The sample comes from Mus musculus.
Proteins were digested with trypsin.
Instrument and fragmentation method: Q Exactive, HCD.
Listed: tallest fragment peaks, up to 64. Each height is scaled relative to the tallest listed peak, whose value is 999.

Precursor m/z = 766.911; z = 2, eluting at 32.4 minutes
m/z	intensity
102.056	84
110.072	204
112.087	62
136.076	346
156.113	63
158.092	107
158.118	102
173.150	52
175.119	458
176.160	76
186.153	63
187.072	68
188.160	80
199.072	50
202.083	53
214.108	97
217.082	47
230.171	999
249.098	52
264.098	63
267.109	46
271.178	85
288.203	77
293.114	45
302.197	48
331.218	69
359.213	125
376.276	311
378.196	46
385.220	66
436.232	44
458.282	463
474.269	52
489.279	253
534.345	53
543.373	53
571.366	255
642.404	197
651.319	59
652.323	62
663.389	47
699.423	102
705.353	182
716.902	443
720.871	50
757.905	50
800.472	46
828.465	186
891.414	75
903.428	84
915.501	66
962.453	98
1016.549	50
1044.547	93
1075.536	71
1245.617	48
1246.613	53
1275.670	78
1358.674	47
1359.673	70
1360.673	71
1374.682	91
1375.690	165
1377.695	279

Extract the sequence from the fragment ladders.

The 2+ precursor at m/z 766.911 corresponds to a neutral mass of 1531.807 Da.

y series read C-terminus first; origin at water plus a proton (19.018):
y1 175.119: +156.101 = R
y2 288.203: +113.084 = L/I
y4 489.279: +201.076 = a gap that fits N + S (order open)
y6 705.353: +216.074 = a gap that fits D + T, or E + S (order open)
y 891.414: +186.061 = a gap that fits W, or A + D, or E + G (order open)
y 962.453: +71.039 = A
y 1075.536: +113.083 = L/I
Step from the final y ion to the whole peptide (MH+): 457.28 = a gap that fits D + L/I, or E + V, after taking off the terminal +229.16 (order open)

b ladder as read from the N-terminus, with a proton (1.007) as the base:
b 458.282: +457.275 = a gap that fits D + L/I, or E + V, or M + P, after taking off the terminal +229.16 (order open)
b 571.366: +113.084 = L/I
b 642.404: +71.038 = A
b 699.423: +57.019 = G
b 828.465: +129.042 = E
b 915.501: +87.036 = S
b 1044.547: +129.046 = E
b 1245.617: +201.070 = a gap that fits N + S (order open)
Gap between the last b ion and the whole peptide (MH+, less water): 269.19 = a gap that fits L/I + R (order open)

The steps fix [gap 457.275]LAGESE[gap 201.070]LR, where a mass stands for residues that they leave open. Any L could be I.

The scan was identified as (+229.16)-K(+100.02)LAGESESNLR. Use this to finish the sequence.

457.275 Da is (+229.16)-K(+100.02), whose residues add up to 457.274.
201.070 Da is SN, whose residues add up to 201.075.
Calculated mass 1531.804 Da; observed 1531.807 Da.

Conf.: 0.90
Assignments: 102.056 = immonium E, 112.087 = immonium R-NH3, 158.092 = y1-NH3+, 175.119 = y1+, 230.171 = cleaved tag, 271.178 = y2-NH3+, 288.203 = y2+, 385.220 = y3-NH3+, 458.282 = b1+, 489.279 = y4+, 543.373 = a2+, 571.366 = b2+, 642.404 = b3+, 699.423 = b4+, 705.353 = y6+, 757.905 = parent-H2O++, 800.472 = a5+, 828.465 = b5+, 891.414 = y8+, 915.501 = b6+, 962.453 = y9+, 1016.549 = a7+, 1044.547 = b7+, 1075.536 = y10+, 1245.617 = b9+, 1246.613 = b9+ 13C